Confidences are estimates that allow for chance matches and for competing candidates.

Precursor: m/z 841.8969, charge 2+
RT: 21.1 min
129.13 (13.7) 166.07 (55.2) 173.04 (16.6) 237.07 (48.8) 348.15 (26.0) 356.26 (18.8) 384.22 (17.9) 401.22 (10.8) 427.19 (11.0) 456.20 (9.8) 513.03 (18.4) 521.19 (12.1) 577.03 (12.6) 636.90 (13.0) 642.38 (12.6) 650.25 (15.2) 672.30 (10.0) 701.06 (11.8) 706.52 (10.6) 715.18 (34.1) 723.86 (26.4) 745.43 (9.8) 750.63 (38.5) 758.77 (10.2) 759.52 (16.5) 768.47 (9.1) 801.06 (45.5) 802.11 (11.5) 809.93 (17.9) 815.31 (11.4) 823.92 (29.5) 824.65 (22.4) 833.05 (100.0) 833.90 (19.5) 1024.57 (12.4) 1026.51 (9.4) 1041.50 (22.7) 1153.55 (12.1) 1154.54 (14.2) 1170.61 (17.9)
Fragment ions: prec-H2O++ 833.05; y1+ 166.07; y2+ 237.07; b13-H2O++ 750.63; b12++ 723.86; y3-H2O+ 348.15; b9+ 1041.50; b10+ 1170.61; b4-NH3+ 384.22; b13++ 759.52; y9+ 1154.54; b9-NH3+ 1024.57; b10-NH3+ 1153.55; b4+ 401.22; y8+ 1026.51
Possible peptides:
1. QGNTKQRIDEFEAM(+15.99) (prob. 98%)
Modified residues: oxidation on M14 | Formula: C69H111N21O26S | Calculated monoisotopic mass: 1681.7730 Da | Bond coverage: 7 of 13 | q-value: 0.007 | Observed mass: 1681.779 Da | Residues whose order the peaks leave open: Q1-T4, R7-D9, F11-E12

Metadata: The sample originates from Sus scrofa domesticus. Sample conditions: strain: Duroc; material: seminal plasma extracellular vesicles; method: nano-LC C18, Orbitrap Fusion Lumos, positive mode, data-dependent acquisition. Protease: trypsin. Fragmentation technique: HCD. Expect fragment mass errors of up to 0.5 m/z.